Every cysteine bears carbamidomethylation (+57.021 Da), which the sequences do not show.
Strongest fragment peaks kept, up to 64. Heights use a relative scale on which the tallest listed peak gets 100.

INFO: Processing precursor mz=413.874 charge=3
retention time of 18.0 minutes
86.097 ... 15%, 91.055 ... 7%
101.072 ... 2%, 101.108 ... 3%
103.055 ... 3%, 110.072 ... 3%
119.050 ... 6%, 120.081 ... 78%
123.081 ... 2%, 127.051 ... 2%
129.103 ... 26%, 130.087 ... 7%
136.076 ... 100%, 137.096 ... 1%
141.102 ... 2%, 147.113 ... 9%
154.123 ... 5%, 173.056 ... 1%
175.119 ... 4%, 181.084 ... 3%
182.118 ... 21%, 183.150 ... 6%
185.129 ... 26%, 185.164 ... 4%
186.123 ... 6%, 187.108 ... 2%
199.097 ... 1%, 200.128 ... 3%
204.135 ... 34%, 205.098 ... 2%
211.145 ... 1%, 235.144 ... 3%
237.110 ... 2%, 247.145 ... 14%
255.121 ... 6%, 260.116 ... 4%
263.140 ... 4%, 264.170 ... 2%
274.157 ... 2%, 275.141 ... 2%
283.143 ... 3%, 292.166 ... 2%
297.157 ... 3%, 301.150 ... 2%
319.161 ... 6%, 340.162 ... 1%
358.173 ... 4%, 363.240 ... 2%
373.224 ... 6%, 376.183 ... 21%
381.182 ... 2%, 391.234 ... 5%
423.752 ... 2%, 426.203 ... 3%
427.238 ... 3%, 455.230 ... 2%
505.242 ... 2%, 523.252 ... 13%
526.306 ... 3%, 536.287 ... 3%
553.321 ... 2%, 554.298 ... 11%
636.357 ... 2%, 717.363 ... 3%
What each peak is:
ion	m/z
a1	101.108
immonium F	120.081
y1-H2O	129.103
y1-NH3	130.087
immonium Y	136.076
y1	147.113
internal GD	173.056
y2-H2O	186.123
y2-NH3	187.108
y2	204.135
internal FG	205.098
internal YV-CO	235.144
internal YV	263.140
a2	264.170
b2-H2O	274.157
b2-NH3	275.141
b2	292.166
y3-H2O	301.150
y3	319.161
y4-H2O	358.173
a3	363.240
b3-H2O	373.224
y4	376.183
b3	391.234
internal YVY	426.203
y5-H2O	505.242
y5	523.252
a4	526.306
b4-H2O	536.287
b4	554.298
b5	717.363
Peptide: KYVYYFGDGK
Confidence: 99%
Mods: none
Chemical formula: C61H82N12O16
Calculated monoisotopic mass: 1238.5972 Da
Bonds covered: 8 of 9
Neutral mass: 1238.600 Da

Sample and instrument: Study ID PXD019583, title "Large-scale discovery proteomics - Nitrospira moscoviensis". Material from Nitrospira moscoviensis was analysed. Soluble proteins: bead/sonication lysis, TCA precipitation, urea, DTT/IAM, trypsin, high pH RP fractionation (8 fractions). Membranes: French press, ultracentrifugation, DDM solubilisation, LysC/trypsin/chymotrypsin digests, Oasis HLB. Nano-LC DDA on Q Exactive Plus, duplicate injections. Conditions of this sample: strain: M-1; genome: NZ_CP011801.1; material: cells; medium: NOB mineral salts medium with nitrite; setting: membrane bioreactor, steady state; extract: membrane protein fraction (DDM solubilised). Enzyme: trypsin.